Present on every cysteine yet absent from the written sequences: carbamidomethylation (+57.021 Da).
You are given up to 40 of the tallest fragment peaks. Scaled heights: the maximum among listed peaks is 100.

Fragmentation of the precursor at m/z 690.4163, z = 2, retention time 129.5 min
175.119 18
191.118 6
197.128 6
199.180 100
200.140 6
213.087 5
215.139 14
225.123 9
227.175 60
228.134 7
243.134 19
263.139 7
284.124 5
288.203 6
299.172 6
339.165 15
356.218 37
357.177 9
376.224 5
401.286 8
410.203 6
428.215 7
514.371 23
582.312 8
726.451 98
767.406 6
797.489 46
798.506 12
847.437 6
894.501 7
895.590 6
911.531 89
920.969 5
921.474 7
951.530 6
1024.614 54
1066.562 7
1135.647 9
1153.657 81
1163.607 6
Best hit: LIELNAPDIIIR 99%
Chemical formula: C63H110N16O18
Calculated mass: 1378.8184 Da
Cleavages seen: 9 of 11
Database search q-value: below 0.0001
Species: Aquifex aeolicus
Neutral mass: 1378.818 Da
Fragment annotation:
175.119 18 y1
191.118 6 ?
197.128 6 ?
199.180 100 a2
200.140 6 LN-CO internal
213.087 5 PD internal
215.139 14 IE-CO internal
225.123 9 IE-H2O internal
227.175 60 b2
228.134 7 LN internal
243.134 19 IE internal
263.139 7 ?
284.124 5 APD internal
288.203 6 y2
299.172 6 LNA internal
339.165 15 ELN-H2O internal
356.218 37 b3
357.177 9 ELN internal
376.224 5 ?
401.286 8 y3
410.203 6 ?
428.215 7 ELNA internal
514.371 23 y4
582.312 8 ?
726.451 98 y6
767.406 6 ?
797.489 46 y7
798.506 12 ?
847.437 6 ?
894.501 7 y8-NH3
895.590 6 ?
911.531 89 y8
920.969 5 ?
921.474 7 ?
951.530 6 ?
1024.614 54 y9
1066.562 7 ?
1135.647 9 y10-H2O
1153.657 81 y10
1163.607 6 ?

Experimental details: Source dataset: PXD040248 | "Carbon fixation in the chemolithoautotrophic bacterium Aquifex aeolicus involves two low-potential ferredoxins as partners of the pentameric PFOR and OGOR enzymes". Sample organism: Aquifex aeolicus. Recorded for this sample: strain: VF5; material: cells; medium: SME mineral medium with H2/CO2 and thiosulfate; time: late exponential phase; extract: soluble fraction. The protein sample was treated with trypsin for digestion. Measured on Q Exactive (HCD).